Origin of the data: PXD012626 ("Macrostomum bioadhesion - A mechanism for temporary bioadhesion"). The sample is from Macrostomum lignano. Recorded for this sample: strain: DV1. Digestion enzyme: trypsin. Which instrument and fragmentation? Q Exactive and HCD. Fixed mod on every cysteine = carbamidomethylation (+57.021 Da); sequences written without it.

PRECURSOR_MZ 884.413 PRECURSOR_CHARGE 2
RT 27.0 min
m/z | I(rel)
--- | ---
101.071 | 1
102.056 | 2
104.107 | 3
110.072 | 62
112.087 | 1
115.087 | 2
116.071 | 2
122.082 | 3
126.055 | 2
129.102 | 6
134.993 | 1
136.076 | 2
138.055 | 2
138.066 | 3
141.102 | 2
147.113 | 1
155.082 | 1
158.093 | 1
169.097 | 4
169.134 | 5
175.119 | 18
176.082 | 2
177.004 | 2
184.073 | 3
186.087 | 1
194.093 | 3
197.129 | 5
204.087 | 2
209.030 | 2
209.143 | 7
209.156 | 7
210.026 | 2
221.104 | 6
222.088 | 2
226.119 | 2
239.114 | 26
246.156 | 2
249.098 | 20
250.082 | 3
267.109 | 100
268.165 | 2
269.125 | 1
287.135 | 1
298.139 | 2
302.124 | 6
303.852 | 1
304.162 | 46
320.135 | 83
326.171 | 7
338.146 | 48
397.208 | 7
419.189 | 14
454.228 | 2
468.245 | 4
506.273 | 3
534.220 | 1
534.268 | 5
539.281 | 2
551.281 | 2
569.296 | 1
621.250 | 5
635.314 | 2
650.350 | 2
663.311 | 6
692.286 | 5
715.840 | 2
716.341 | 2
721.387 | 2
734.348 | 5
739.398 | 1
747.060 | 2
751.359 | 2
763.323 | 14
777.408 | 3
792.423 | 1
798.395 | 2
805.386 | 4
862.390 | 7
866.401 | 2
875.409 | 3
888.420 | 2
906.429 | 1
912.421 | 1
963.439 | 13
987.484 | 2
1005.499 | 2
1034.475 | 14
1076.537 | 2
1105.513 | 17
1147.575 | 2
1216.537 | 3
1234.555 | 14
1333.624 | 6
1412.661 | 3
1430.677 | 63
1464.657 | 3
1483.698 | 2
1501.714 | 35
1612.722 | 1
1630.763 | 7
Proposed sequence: HEAPVEAATVAASDDER 99%
Bond coverage: 16 of 16
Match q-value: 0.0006
From protein: Uncharacterized protein (BOX15_Mlig001776g1, A0A267GP68)
Protein positions: 43-59
Species: Macrostomum lignano
Measured neutral mass: 1766.811 Da
Order not shown by the fragments: none
Marked peaks:
m/z 267.11: b2
m/z 320.14: b3-H2O
m/z 1430.68: y14
m/z 110.07: imm H
m/z 338.15: b3
m/z 304.16: y2
m/z 1501.71: y15
m/z 239.11: a2
m/z 249.10: b2-H2O
m/z 175.12: y1
m/z 1105.51: y11
m/z 1234.56: y12
m/z 763.32: y7
m/z 1034.48: y10
m/z 419.19: y3
m/z 963.44: y9
m/z 326.17: internal-PVE
m/z 397.21: internal-EAPV
m/z 1630.76: y16
m/z 862.39: y8
m/z 663.31: b6
m/z 1333.62: y13
m/z 692.29: y6
m/z 534.27: b5
m/z 169.13: internal-PV-CO
m/z 621.25: y5
m/z 197.13: internal-PV
m/z 734.35: b7
m/z 468.25: internal-PVEAA
m/z 805.39: b8
m/z 169.10: internal-AP
m/z 875.41: parent-H2O^2
m/z 506.27: a5
m/z 1464.66: b15
m/z 1412.66: y14-H2O
m/z 1216.54: y12-H2O
m/z 1005.50: b10
m/z 141.10: internal-AP-CO
m/z 987.48: b10-H2O
m/z 716.34: b7-H2O
m/z 1483.70: y15-H2O
m/z 715.84: y14^2
m/z 751.36: y15^2
m/z 888.42: b9-H2O
m/z 1076.54: b11
m/z 1147.58: b12
m/z 635.31: a6
m/z 268.17: internal-APV
m/z 102.06: imm E
m/z 298.14: internal-EAP
m/z 158.09: y1-NH3
m/z 569.30: internal-PVEAAT
m/z 906.43: b9
m/z 534.22: y4
m/z 287.14: y2-NH3
m/z 112.09: imm R-NH3